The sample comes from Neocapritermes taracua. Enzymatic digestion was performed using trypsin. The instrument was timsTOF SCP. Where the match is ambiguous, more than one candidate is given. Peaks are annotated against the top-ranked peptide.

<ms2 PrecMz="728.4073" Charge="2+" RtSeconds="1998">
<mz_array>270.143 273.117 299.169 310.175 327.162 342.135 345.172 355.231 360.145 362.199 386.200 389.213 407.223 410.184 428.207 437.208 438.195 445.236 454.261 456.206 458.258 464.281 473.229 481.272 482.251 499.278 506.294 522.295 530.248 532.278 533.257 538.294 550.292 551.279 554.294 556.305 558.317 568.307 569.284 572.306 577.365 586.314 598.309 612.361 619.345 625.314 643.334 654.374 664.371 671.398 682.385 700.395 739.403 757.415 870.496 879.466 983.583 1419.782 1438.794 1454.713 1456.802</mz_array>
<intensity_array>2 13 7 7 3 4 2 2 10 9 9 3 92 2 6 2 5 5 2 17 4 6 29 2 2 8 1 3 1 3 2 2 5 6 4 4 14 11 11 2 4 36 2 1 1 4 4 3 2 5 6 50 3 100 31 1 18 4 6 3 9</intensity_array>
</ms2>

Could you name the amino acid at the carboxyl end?
Lysine, i.e. K.

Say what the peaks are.
757.42: y7; 407.22: y3; 700.40: y6; 586.31: b6; 870.50: y8; 473.23: b5; 983.58: y9; 456.21: b5-NH3; 558.32: a6; 273.12: int(SGQ); 568.31: b6-H2O; 569.28: b6-NH3; 360.15: int(SSGQ); 386.20: int(SGQL); 299.17: int(GQL); 310.18: y2; 445.24: a5; 554.29: int(PPVPY); 389.21: y3-H2O; 327.16: b4-H2O; 345.17: b4; 355.23: int(QLI); 270.14: b3-H2O; 506.29: y4; 619.35: y12-H2O^2

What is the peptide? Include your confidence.
LSSGQLIGPPVPYK
Certainty: 99%
Other possibilities: none close

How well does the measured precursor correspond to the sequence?
Theoretical m/z 728.4139; mass error -9.1 ppm.